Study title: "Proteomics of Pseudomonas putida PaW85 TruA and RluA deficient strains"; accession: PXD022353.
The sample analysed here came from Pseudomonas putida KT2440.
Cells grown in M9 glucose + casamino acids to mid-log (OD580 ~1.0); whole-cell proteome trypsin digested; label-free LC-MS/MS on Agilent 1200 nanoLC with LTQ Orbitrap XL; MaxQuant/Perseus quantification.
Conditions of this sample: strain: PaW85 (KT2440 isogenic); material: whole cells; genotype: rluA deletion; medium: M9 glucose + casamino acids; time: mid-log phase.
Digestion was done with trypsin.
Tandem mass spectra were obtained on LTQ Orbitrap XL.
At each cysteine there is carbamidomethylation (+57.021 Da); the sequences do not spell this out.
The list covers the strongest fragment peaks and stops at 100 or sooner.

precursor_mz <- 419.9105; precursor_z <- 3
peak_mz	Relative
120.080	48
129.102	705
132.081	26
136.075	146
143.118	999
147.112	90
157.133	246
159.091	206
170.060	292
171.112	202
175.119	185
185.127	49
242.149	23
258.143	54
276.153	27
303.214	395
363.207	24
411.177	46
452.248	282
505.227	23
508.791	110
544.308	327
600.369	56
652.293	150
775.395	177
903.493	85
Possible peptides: {"GLAIKDELDKR": "very strong"}
PTMs: none | Elemental formula: C54H96N16O18 | Monoisotopic mass: 1256.7089 Da | Mass error: +0.7 ppm | Matched intensity: 62% | Bond coverage: 6 of 10 | Taxon: Pseudomonas putida | Measured neutral mass: 1256.710 Da | Order not fixed by the main ion series: G1-L2, D6-D9
Assigned peaks: 143.118 (a2) | 157.133 (int. LA-CO) | 171.112 (b2) | 175.119 (y1) | 185.127 (int. LA) | 242.149 (b3) | 303.214 (y2) | 363.207 (y9+++) | 452.248 (y7++) | 508.791 (y8++) | 544.308 (y9++) | 775.395 (y6) | 903.493 (y7)